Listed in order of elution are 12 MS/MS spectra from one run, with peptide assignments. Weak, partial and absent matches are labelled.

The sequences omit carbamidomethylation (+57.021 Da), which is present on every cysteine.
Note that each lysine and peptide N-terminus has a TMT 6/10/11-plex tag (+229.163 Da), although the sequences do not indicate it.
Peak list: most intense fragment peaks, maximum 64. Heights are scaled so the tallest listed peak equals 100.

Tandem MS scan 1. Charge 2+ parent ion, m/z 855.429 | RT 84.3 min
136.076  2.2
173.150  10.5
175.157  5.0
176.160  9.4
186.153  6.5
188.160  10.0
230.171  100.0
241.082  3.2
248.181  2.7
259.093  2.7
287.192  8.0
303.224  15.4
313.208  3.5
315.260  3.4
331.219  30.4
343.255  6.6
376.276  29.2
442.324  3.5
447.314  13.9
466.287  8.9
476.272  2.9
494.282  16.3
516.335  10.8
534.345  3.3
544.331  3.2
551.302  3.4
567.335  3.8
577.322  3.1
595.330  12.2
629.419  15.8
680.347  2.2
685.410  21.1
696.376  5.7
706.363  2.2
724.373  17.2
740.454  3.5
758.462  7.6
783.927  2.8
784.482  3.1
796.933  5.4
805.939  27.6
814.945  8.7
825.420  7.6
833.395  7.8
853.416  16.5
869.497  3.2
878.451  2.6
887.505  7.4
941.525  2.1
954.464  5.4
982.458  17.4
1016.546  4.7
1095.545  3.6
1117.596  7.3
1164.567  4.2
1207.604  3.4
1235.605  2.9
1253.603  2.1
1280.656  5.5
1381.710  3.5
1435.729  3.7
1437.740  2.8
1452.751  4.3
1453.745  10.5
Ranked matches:
* TYTEEELS[Phospho]AK picked at isotope +1 [99%]
Mods: phosphorylation on S8
Explained intensity: 71%
Cleavages seen: 9 of 9
Taxon: Mus musculus
Order not shown by the fragments: none
Fragment annotation: 136.076 = immonium Y, 230.171 = intact tag, 241.082 = int(EE-H2O), 259.093 = int(EE), 303.224 = a1, 331.219 = b1, 376.276 = y1, 447.314 = y2, 466.287 = a2, 476.272 = b2-H2O, 494.282 = b2, 516.335 = y3-H3PO4, 567.335 = a3, 577.322 = b3-H2O, 595.330 = b3, 629.419 = y4-H3PO4, 696.376 = a4, 706.363 = b4-H2O, 724.373 = b4, 758.462 = y5-H3PO4, 805.939 = parent-H3PO4 2+, 825.420 = a5, 853.416 = b5, 887.505 = y6-H3PO4, 954.464 = a6, 982.458 = b6, 1016.546 = y7-H3PO4, 1095.545 = b7, 1117.596 = y8-H3PO4, 1164.567 = b8-H3PO4, 1235.605 = b9-H3PO4, 1280.656 = y9-H3PO4

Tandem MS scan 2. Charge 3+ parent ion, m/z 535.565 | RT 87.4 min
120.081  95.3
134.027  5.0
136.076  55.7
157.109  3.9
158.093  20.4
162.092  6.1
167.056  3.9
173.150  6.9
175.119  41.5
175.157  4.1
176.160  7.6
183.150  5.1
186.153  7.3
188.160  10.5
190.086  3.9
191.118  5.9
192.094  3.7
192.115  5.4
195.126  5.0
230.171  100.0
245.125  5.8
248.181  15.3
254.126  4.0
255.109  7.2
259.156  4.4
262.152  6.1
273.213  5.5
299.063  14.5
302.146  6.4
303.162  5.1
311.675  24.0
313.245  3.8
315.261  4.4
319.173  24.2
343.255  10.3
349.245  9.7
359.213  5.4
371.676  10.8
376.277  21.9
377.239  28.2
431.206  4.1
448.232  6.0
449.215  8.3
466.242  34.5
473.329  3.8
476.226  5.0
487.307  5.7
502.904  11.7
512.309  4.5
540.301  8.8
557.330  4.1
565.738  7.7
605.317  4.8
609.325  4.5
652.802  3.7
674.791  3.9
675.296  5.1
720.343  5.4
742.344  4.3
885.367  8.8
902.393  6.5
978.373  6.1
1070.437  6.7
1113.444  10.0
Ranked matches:
* FYS[Phospho]CDRFGSR picked at isotope +1 [90%]
Mods: phosphorylation on S3
Explained intensity: 64%
Cleavages seen: 7 of 9
Taxon: Mus musculus
Order not shown by the fragments: S3-D5
Fragment annotation: 120.081 = immonium F, 136.076 = immonium Y, 157.109 = y1-H2O, 158.093 = y1-NH3, 175.119 = y1, 230.171 = intact tag, 245.125 = y2-NH3, 262.152 = y2, 302.146 = y3-NH3, 303.162 = y5-NH3 2+, 311.675 = y5 2+, 319.173 = y3, 349.245 = a1, 377.239 = b1, 448.232 = y4-H2O, 449.215 = y4-NH3, 466.242 = y4, 476.226 = int(DRFG), 512.309 = a2, 540.301 = b2, 605.317 = y5-NH3, 609.325 = b3-H3PO4, 720.343 = y6-NH3

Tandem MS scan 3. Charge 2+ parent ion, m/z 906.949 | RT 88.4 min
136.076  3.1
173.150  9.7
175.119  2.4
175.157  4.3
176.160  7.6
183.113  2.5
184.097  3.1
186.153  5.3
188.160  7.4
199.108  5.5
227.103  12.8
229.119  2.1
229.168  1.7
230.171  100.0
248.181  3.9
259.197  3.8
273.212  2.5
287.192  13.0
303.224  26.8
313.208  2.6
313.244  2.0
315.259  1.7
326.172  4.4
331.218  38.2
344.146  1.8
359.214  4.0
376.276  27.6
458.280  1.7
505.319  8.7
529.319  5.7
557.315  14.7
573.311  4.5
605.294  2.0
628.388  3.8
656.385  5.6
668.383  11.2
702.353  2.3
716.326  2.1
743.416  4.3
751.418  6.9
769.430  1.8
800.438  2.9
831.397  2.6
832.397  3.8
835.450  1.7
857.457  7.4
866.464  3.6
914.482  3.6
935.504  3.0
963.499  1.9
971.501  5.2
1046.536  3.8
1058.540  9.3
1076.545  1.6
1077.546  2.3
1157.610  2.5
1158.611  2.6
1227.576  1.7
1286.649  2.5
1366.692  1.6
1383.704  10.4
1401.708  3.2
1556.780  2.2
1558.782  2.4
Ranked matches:
* TPEVSGYT[Phospho]YEK picked at isotope +1 [99%]
Mods: phosphorylation on T8
Explained intensity: 74%
Cleavages seen: 9 of 10
Taxon: Mus musculus
Order not shown by the fragments: P2-E3
Fragment annotation: 136.076 = immonium Y, 199.108 = int(PE-CO), 227.103 = int(PE), 229.119 = int(EV), 230.171 = intact tag, 303.224 = a1, 326.172 = int(PEV), 331.218 = b1, 376.276 = y1, 505.319 = y2, 529.319 = a3, 557.315 = b3, 628.388 = a4, 656.385 = b4, 668.383 = y3, 743.416 = b5, 751.418 = y4-H3PO4, 800.438 = b6, 857.457 = parent-H3PO4 2+, 914.482 = y5-H3PO4, 935.504 = a7, 963.499 = b7, 971.501 = y6-H3PO4, 1046.536 = b8-H3PO4, 1058.540 = y7-H3PO4, 1157.610 = y8-H3PO4, 1158.611 = y8-H3PO4 isotope, 1286.649 = y9-H3PO4, 1383.704 = y10-H3PO4

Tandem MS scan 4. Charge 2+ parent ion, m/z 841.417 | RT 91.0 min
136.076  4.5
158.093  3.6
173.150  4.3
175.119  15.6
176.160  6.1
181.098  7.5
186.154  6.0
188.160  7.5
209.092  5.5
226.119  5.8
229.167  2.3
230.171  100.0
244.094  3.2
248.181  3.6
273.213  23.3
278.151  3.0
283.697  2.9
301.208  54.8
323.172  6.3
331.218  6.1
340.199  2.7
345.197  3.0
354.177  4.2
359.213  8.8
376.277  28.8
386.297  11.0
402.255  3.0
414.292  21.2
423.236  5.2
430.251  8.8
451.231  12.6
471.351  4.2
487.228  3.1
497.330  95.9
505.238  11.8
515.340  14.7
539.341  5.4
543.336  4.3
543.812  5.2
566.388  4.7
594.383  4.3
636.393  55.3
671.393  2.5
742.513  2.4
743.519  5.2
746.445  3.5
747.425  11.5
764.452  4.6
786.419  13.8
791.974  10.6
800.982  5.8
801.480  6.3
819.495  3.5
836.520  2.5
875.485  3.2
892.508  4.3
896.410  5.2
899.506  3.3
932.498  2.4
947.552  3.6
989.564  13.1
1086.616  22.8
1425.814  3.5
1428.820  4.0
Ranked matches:
* EALQN[Deamidated]IYDQSDR [85%]
* something else [15%]
Mods: deamidation on N5
Explained intensity: 29%
Cleavages seen: 8 of 11
Taxon: Mus musculus
Order not shown by the fragments: Y7-D8, Q9-D11
Fragment annotation: 136.076 = immonium Y, 158.093 = y1-NH3, 175.119 = y1, 230.171 = intact tag, 331.218 = a1, 359.213 = b1, 402.255 = a2, 430.251 = b2, 487.228 = y4-H2O, 505.238 = y4, 515.340 = a3, 543.336 = b3, 671.393 = b4, 786.419 = b5, 896.410 = y7, 899.506 = b6

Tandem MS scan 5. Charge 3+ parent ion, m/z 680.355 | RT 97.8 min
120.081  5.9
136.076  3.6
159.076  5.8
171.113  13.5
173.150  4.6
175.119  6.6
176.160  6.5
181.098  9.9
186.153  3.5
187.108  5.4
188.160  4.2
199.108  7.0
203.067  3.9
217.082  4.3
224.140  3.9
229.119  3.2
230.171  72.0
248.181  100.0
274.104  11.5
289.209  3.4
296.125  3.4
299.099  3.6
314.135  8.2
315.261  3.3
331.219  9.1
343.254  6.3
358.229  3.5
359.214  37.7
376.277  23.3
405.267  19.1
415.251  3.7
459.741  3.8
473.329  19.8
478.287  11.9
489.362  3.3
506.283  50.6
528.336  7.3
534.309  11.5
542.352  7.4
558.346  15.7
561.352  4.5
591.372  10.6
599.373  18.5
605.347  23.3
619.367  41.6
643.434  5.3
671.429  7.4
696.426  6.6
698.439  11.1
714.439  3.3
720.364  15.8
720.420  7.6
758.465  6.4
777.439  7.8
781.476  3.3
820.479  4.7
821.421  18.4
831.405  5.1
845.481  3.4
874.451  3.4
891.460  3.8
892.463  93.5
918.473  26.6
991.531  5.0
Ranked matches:
* VMTNGWETVDMTLRR picked at isotope +1 [45%]
* something else [55%]
Fragment annotation: 175.119 = y1, 230.171 = intact tag, 331.219 = y2, 528.336 = y4-NH3, 918.473 = b6, 991.531 = y8

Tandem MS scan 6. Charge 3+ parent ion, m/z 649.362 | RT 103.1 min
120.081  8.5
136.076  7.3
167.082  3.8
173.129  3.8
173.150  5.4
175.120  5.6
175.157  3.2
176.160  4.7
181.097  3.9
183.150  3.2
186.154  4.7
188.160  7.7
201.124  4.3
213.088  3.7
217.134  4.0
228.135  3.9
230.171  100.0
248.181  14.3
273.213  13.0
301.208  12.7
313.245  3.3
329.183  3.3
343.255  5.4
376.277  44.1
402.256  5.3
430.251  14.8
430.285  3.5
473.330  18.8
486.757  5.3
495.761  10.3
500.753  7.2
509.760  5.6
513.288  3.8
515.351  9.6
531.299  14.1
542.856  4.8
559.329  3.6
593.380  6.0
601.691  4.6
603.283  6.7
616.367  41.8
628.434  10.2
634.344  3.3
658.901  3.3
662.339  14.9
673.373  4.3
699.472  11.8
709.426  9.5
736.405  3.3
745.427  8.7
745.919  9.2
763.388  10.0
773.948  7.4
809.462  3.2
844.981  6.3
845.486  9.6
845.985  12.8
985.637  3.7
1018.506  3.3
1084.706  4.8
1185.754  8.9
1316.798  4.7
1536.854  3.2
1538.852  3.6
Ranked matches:
* AETMTVS[Phospho]SLAIRK picked at isotope +1 [55%]
* AETMTVSS[Phospho]LAIRK picked at isotope +1 [45%]
Taxon: Mus musculus
Fragment annotation (top candidate): 173.129 = int(TV-CO), 201.124 = int(TV), 230.171 = intact tag, 273.213 = a1, 301.208 = b1, 376.277 = y1, 402.256 = a2, 430.251 = b2, 513.288 = b3-H2O, 515.351 = y2-NH3, 531.299 = b3, 542.856 = y8-H3PO4 2+, 593.380 = y9-H3PO4 2+, 616.367 = parent-H3PO4 3+, 628.434 = y3-NH3, 634.344 = a4, 658.901 = y10-H3PO4 2+, 662.339 = b4, 699.472 = y4-NH3, 709.426 = y11-H3PO4 2+, 736.405 = b12-H3PO4 2+, 763.388 = b5, 773.948 = y12-H3PO4 2+, 985.637 = y7-H3PO4, 1018.506 = b8-H3PO4, 1084.706 = y8-H3PO4, 1185.754 = y9-H3PO4, 1316.798 = y10-H3PO4

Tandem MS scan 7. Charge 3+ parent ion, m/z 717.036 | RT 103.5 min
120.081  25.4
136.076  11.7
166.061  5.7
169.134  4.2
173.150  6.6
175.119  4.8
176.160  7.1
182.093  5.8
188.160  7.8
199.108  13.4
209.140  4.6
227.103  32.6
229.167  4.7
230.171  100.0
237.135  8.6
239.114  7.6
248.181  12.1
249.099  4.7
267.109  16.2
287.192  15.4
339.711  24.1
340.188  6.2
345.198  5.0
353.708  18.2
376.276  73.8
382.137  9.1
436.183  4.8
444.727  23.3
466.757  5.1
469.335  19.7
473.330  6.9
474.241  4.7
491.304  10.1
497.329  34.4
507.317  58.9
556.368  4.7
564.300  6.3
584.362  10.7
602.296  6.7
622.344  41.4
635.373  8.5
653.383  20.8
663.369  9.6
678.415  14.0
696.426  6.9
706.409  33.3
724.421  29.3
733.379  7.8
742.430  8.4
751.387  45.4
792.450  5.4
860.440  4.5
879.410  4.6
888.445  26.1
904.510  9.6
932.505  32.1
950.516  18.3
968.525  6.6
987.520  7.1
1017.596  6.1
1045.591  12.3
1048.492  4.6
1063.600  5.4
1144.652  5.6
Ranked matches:
* GPLSS[Phospho]APEIVHEDMK picked at isotope +1 [95%]
Mods: phosphorylation on S5
Explained intensity: 65%
Cleavages seen: 10 of 14
Taxon: Mus musculus
Order not shown by the fragments: P2-L3, S5-E8
Fragment annotation: 199.108 = int(PE-CO), 209.140 = int(VH-CO), 227.103 = int(PE), 230.171 = intact tag, 237.135 = int(VH), 239.114 = int(HE-CO), 249.099 = int(HE-H2O), 267.109 = int(HE), 287.192 = b1, 340.188 = int(PEI), 376.276 = y1, 382.137 = int(HED), 444.727 = y5 2+, 469.335 = a3, 497.329 = b3, 507.317 = y2, 556.368 = a4, 584.362 = b4, 622.344 = y3, 653.383 = b5-H3PO4, 724.421 = b6-H3PO4, 733.379 = y4-H2O, 751.387 = y4, 888.445 = y5, 950.516 = b8-H3PO4, 987.520 = y6, 1048.492 = b8, 1063.600 = b9-H3PO4

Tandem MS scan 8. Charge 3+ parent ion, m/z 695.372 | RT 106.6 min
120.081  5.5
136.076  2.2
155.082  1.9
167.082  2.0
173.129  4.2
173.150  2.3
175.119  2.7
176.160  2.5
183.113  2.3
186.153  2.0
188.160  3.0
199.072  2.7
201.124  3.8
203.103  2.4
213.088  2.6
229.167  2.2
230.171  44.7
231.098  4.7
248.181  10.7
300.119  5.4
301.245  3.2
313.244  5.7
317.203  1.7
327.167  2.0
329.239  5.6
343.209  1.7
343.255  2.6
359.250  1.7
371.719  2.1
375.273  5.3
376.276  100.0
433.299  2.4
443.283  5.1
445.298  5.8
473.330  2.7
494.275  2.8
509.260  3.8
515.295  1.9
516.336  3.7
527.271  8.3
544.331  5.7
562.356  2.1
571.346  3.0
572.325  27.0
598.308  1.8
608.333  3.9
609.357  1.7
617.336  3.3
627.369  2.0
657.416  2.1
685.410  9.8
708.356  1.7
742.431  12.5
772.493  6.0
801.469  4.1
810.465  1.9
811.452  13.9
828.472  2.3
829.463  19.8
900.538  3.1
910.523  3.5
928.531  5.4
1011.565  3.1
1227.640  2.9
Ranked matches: unidentified

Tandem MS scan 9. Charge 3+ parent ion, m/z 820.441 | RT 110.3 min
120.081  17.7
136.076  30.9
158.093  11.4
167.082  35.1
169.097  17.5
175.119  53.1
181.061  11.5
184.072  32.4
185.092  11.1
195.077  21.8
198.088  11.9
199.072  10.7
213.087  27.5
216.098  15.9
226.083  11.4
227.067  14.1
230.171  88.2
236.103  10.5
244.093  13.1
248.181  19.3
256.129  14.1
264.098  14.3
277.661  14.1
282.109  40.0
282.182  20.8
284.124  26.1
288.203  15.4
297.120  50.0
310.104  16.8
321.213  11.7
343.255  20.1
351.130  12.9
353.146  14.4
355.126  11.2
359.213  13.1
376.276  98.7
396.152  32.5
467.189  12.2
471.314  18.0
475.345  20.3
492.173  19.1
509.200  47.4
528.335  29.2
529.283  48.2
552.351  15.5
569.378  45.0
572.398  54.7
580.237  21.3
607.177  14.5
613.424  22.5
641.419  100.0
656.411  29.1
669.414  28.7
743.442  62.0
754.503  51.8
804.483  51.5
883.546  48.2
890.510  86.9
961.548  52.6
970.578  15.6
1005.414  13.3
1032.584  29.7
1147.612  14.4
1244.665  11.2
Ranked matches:
* LQGLLESSNTNAVYS[Phospho]PVK picked at isotope +1 [98%]
Mods: phosphorylation on S15
Explained intensity: 36%
Cleavages seen: 10 of 17
Taxon: Mus musculus
Order not shown by the fragments: S8-S15
Fragment annotation: 136.076 = immonium Y, 230.171 = intact tag, 321.213 = y4-H3PO4 2+, 343.255 = b1, 376.276 = y1, 471.314 = b2, 475.345 = y2, 528.335 = b3, 572.398 = y3, 613.424 = a4, 641.419 = b4, 754.503 = b5, 804.483 = y5-H3PO4, 883.546 = b6, 970.578 = b7

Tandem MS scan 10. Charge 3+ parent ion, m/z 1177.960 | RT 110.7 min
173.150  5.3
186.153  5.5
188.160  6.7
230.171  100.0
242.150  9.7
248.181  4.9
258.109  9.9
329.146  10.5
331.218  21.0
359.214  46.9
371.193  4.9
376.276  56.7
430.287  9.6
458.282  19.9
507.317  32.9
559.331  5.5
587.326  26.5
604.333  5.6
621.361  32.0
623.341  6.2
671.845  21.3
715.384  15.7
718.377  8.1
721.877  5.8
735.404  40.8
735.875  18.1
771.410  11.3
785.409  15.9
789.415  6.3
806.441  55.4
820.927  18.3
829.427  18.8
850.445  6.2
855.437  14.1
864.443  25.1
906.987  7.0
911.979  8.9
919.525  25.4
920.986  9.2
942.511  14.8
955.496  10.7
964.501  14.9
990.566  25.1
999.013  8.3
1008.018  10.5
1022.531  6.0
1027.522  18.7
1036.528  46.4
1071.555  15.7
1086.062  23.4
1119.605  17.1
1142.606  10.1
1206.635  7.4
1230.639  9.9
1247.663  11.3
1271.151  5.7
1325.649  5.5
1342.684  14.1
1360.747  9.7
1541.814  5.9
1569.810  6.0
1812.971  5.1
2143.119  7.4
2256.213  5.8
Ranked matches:
* EVEQNLERDQVASLSSGVIQEALANNMK picked at isotope +1 [99%]
Mods: only the fixed ones
Explained intensity: 91%
Cleavages seen: 26 of 27
Taxon: Mus musculus
Order not shown by the fragments: R8-D9
Fragment annotation: 230.171 = intact tag, 242.150 = int(IQ), 258.109 = int(EQ), 329.146 = int(QEA), 331.218 = a1, 359.214 = b1, 371.193 = int(IQE), 376.276 = y1, 430.287 = a2, 458.282 = b2, 507.317 = y2, 559.331 = a3, 587.326 = b3, 604.333 = y3-NH3, 621.361 = y3, 671.845 = b9 2+, 715.384 = b4, 718.377 = y4-NH3, 735.404 = y4, 735.875 = b10 2+, 785.409 = b11 2+, 789.415 = y5-NH3, 806.441 = y5, 820.927 = b12 2+, 829.427 = b5, 855.437 = b13-H2O 2+, 864.443 = b13 2+, 911.979 = b14-H2O 2+, 919.525 = y6, 920.986 = b14 2+, 942.511 = b6, 955.496 = b15-H2O 2+, 964.501 = b15 2+, 990.566 = y7, 999.013 = b16-H2O 2+, 1008.018 = b16 2+, 1027.522 = b17-H2O 2+, 1036.528 = b17 2+, 1071.555 = b7, 1086.062 = b18 2+, 1119.605 = y8, 1142.606 = b19 2+, 1206.635 = b20 2+, 1247.663 = y9, 1271.151 = b21 2+, 1325.649 = b9-NH3, 1342.684 = b9, 1360.747 = y10, 1541.814 = a11, 1569.810 = b11

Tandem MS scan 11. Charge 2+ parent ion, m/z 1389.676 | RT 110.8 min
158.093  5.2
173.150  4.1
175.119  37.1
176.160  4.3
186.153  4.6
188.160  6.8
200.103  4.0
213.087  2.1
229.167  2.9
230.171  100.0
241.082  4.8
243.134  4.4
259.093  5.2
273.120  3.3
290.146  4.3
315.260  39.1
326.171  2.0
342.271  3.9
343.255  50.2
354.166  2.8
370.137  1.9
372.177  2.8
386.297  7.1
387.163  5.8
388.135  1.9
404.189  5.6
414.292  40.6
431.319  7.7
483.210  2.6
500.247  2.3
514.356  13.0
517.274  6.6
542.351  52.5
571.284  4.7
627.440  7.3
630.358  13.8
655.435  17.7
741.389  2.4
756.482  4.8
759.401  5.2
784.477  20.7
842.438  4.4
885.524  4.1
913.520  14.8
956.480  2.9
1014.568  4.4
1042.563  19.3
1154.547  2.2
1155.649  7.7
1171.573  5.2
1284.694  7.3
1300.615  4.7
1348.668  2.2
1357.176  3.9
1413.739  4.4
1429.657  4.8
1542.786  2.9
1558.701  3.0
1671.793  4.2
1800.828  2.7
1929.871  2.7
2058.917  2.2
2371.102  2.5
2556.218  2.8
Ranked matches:
* IAQLEEELEEEQSNM[Oxidation]ELLNDR picked at isotope +1 [95%]
Mods: oxidation on M15
Explained intensity: 91%
Cleavages seen: 17 of 20
Taxon: Mus musculus
Order not shown by the fragments: Q12-M15
Fragment annotation: 158.093 = y1-NH3, 175.119 = y1, 200.103 = int(AQ), 230.171 = intact tag, 241.082 = int(EE-H2O), 243.134 = int(LE), 259.093 = int(EE), 273.120 = y2-NH3, 290.146 = y2, 315.260 = a1, 343.255 = b1, 354.166 = int(LEE-H2O), 372.177 = int(LEE), 386.297 = a2, 387.163 = y3-NH3, 388.135 = int(EEE), 404.189 = y3, 414.292 = b2, 500.247 = y4-NH3, 514.356 = a3, 517.274 = y4, 542.351 = b3, 627.440 = a4, 630.358 = y5, 655.435 = b4, 741.389 = y6-H2O, 756.482 = a5, 759.401 = y6, 784.477 = b5, 842.438 = y7-CH4SO, 885.524 = a6, 913.520 = b6, 956.480 = y8-CH4SO, 1014.568 = a7, 1042.563 = b7, 1155.649 = b8, 1171.573 = y10-CH4SO, 1284.694 = b9, 1300.615 = y11-CH4SO, 1357.176 = parent-CH4SO 2+, 1413.739 = b10, 1429.657 = y12-CH4SO, 1542.786 = b11, 1558.701 = y13-CH4SO, 1671.793 = y14-CH4SO, 1800.828 = y15-CH4SO, 1929.871 = y16-CH4SO, 2058.917 = y17-CH4SO, 2371.102 = y20-CH4SO

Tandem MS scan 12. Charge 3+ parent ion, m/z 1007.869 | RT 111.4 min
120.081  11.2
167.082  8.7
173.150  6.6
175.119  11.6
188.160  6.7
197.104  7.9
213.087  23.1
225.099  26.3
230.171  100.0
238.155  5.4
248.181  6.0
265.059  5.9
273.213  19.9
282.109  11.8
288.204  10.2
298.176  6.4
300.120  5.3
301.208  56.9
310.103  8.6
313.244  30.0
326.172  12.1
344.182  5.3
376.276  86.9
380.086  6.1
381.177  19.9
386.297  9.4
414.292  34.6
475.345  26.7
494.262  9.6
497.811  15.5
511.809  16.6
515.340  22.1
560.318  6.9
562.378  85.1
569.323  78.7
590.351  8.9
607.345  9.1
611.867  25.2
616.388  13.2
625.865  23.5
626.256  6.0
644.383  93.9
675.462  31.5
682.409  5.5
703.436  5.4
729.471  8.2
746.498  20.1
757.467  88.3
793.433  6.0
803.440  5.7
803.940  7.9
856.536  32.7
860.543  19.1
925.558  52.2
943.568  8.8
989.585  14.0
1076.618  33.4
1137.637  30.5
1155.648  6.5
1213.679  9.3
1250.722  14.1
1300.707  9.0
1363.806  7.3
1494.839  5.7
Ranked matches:
* AITELVS[Phospho]PDIIMQSHSENAISVK picked at isotope +1 [99%]
Mods: phosphorylation on S7
Explained intensity: 73%
Cleavages seen: 16 of 22
Taxon: Mus musculus
Order not shown by the fragments: S7-Q13
Fragment annotation: 197.104 = int(SH-CO), 213.087 = int(PD), 225.099 = int(SH), 230.171 = intact tag, 265.059 = int(S[Phospho]P), 273.213 = a1, 301.208 = b1, 326.172 = int(PDI), 344.182 = int(ITE), 376.276 = y1, 380.086 = int(S[Phospho]PD), 386.297 = a2, 414.292 = b2, 475.345 = y2, 515.340 = b3, 562.378 = y3, 607.345 = y9 2+, 616.388 = a4, 644.383 = b4, 675.462 = y4, 729.471 = y5-NH3, 746.498 = y5, 757.467 = b5, 856.536 = b6, 860.543 = y6, 925.558 = b7-H3PO4, 989.585 = y7, 1076.618 = y8, 1137.637 = b9-H3PO4, 1213.679 = y9, 1250.722 = b10-H3PO4, 1300.707 = y10, 1363.806 = b11-H3PO4, 1494.839 = b12-H3PO4

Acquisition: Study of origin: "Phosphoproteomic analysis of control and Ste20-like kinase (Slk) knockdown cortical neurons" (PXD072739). The sample was prepared from Mus musculus. Neurons lysed in SDS buffer with phosphatase inhibitors, lyophilized, trypsin digested, TMT10plex labelled, pooled, phosphopeptide enriched, fractionated by hydrophilic ion chromatography, analysed by nano LC-MS/MS on a Q Exactive. The digest was prepared with trypsin. Spectra from Q Exactive, fragmentation method HCD.